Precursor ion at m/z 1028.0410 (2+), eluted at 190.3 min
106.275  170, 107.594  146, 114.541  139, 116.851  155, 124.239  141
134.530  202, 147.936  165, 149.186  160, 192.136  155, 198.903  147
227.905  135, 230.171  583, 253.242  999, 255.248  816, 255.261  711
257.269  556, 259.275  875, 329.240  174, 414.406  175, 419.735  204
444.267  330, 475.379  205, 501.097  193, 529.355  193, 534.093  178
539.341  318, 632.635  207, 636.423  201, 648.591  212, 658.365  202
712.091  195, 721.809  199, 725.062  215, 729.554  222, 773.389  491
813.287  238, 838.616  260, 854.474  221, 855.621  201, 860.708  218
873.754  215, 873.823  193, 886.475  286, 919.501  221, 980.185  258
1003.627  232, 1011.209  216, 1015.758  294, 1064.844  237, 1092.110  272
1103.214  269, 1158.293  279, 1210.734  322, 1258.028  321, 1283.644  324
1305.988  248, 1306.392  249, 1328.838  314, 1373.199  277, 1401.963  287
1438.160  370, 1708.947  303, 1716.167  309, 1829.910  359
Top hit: (+229.16)-VDVDDLAEIAMDYK(+229.16) (0.90)
Mods: a TMT 6/10/11-plex tag on the N-terminus and a TMT 6/10/11-plex tag on K14 | Molecular formula: C85[13C]8H149N17[15N]2O30S | Matched intensity: 13% | Cleavages seen: 6 of 13 | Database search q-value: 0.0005 | Precursor neutral mass: 2054.067 Da | Stretches of unproven order: V3-D4, A7-D12, Y13-K14
Annotated peaks: 230.17: cleaved tag, 329.24: b(1), 444.27: b(2), 539.34: y(2), 658.37: b(4), 773.39: b(5), 886.48: b(6)

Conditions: The sample was taken from Mytilus galloprovincialis. The sample: material: oocytes; multiplexed conditions: seawater control, DMSO 1.5 M, ethylene glycol 1.5 M, each cryoprotectant with flash freezing or monitored slow freezing; fraction: 4. Protease: trypsin. The instrument in this experiment was LTQ Orbitrap Elite.